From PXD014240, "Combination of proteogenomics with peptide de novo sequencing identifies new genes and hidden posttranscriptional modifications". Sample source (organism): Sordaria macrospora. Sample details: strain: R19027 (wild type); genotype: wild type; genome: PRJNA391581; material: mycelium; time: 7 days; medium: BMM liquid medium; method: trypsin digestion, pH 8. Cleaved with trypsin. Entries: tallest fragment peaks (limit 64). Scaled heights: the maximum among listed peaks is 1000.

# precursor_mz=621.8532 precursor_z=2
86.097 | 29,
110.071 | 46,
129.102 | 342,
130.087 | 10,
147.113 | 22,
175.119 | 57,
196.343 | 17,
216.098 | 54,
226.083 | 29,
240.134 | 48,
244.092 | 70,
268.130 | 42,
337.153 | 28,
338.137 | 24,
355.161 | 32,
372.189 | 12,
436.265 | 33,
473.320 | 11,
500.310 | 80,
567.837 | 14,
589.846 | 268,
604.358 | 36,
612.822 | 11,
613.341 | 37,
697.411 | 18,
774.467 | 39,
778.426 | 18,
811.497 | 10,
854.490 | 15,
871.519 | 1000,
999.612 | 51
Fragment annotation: {"86.097": "Imm-L/I", "175.119": "y1", "216.098": "a2", "226.083": "b2-H2O", "244.092": "b2", "355.161": "b3-NH3", "372.189": "b3", "436.265": "y8++", "473.320": "y4", "500.310": "y9++", "604.358": "y5", "613.341": "prec-NH3++", "774.467": "y7", "854.490": "y8-NH3", "871.519": "y8", "999.612": "y9"}
Assignment: NEKPGLMGLKR [near certain, 99%]
Mods: none; Elemental formula: C53H95N17O15S; Calculated monoisotopic mass: 1241.6914 Da; Intensity explained: 63%; From protein: Glutathione peroxidase (SMACR_06594, A0A8S8ZXK0); Taxon: Sordaria macrospora; Order not fixed by the main ion series: N1-E2, G5-L6, G8-K10